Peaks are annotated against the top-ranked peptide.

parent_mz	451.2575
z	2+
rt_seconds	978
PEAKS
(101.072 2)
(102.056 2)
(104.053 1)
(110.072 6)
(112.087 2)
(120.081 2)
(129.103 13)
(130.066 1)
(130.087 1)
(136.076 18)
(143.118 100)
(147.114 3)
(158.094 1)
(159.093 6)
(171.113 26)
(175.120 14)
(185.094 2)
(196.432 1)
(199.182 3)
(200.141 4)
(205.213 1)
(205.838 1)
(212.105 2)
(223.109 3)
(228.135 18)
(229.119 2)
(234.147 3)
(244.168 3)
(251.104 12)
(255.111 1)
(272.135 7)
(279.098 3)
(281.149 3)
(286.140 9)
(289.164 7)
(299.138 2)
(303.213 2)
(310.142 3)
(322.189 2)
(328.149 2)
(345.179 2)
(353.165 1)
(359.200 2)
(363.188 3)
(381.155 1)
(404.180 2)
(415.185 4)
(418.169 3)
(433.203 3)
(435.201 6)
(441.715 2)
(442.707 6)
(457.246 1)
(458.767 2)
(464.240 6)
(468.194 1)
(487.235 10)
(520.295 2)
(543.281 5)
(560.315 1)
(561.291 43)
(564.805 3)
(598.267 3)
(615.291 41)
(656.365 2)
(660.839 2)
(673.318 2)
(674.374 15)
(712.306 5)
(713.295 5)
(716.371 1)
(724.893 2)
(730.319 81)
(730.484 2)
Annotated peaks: y1 = 147.11, y2 = 234.15, y3 = 363.19, y4 = 464.24, y5 = 561.29, y5 2+ = 281.15, y6 = 674.37, b3 = 228.14, y1-H2O = 129.10, y1-NH3 = 130.09, y3-H2O = 345.18, y5-H2O = 543.28, y6-H2O = 656.37, a3 = 200.14, immonium E = 102.06
Sequence: GGILPTESK
Posterior probability: 0.99
Alternatives: none
Calculated monoisotopic mass: 900.4916 Da
Error: +9.8 ppm
Bond coverage: 6 of 8
Organism: Methanococcus maripaludis
Precursor neutral mass: 900.500 Da
Residues the ladder does not order: G1-I3

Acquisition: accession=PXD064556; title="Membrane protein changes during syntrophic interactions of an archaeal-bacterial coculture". Organisms in this study: Nitratidesulfovibrio vulgaris str. Hildenborough and Methanococcus maripaludis S2. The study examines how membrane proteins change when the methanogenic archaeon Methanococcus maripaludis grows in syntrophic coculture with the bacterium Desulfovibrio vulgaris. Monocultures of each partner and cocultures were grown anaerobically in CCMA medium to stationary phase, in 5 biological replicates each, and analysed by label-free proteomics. Proteolysis: trypsin. Instrument used: Orbitrap Exploris 480. Fragmentation used: HCD.